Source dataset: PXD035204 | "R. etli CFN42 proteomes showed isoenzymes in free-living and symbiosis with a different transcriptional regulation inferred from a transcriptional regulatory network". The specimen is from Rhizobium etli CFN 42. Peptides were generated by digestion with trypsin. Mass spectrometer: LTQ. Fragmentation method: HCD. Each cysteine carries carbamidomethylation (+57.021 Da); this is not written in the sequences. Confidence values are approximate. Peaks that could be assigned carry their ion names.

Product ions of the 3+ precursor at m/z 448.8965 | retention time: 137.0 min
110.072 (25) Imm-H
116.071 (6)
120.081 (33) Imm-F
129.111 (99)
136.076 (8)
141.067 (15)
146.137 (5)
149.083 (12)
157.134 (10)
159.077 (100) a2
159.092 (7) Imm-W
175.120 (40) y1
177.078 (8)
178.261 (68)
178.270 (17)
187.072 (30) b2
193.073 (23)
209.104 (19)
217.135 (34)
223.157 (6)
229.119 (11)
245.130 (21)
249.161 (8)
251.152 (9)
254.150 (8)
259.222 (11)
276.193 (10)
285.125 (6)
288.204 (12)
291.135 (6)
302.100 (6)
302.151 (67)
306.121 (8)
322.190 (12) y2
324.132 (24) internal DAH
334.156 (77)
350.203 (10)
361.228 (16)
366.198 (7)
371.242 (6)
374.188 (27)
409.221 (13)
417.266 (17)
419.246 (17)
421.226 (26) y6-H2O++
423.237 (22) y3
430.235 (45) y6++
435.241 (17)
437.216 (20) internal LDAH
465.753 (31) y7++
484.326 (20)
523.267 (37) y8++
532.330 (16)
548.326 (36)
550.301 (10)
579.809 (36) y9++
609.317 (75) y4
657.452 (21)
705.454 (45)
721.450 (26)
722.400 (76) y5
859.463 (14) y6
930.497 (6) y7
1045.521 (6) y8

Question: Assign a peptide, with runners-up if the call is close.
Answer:
* DALDAHLWTFR (prob. 99%)